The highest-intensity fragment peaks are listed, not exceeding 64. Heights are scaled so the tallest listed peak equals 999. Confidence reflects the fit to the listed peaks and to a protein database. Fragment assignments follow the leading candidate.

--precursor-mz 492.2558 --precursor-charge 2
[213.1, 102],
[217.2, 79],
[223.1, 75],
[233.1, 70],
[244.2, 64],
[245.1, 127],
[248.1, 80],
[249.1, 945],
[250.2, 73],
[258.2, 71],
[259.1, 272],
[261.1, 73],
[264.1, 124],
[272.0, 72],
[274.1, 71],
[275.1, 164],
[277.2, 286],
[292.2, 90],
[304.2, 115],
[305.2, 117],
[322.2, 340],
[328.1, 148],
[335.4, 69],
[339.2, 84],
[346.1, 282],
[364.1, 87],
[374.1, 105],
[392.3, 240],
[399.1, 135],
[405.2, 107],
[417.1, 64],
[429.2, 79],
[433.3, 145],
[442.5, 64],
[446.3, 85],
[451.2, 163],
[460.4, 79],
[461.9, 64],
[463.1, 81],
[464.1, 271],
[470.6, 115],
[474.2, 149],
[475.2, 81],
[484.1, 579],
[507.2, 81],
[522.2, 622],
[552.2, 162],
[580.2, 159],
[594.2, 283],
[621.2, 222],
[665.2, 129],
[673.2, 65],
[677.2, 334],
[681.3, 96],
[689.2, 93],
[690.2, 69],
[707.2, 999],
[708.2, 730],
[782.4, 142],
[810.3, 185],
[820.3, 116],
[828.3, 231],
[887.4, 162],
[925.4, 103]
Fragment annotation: 248.1: y2 +TK, 305.2: y3 +G, 392.3: y4 +S, 507.2: y5 +D, 594.2: y6 +S, 707.2: y7 +L, 820.3: y8 +I, 277.2: b2 +YI, 374.1: y4-H2O, 259.1: b2-H2O, 249.1: a2, 484.1: precursor-NH3++
Interpretation: YILSDSGTK [near certain]
Mods: none
Chemical formula: C43H70N10O16
Precursor mass error: -0.1 ppm
Matched intensity: 35%
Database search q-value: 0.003
Protein match: Plipastatin synthase subunit D (ppsD, P94459)
Protein positions: 2624-2632
Observed mass: 982.497 Da

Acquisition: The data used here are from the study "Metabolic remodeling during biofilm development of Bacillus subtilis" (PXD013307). This sample is of Bacillus subtilis subsp. subtilis NCIB 3610 = ATCC 6051 = DSM 10 origin. Recorded for this sample: strain: NCIB 3610; material: pellicle biofilm cells; time: 28 h. Digestion of the proteins employed trypsin. Peptide fragmentation: HCD. The fragment scans are low resolution (about ±0.5 m/z).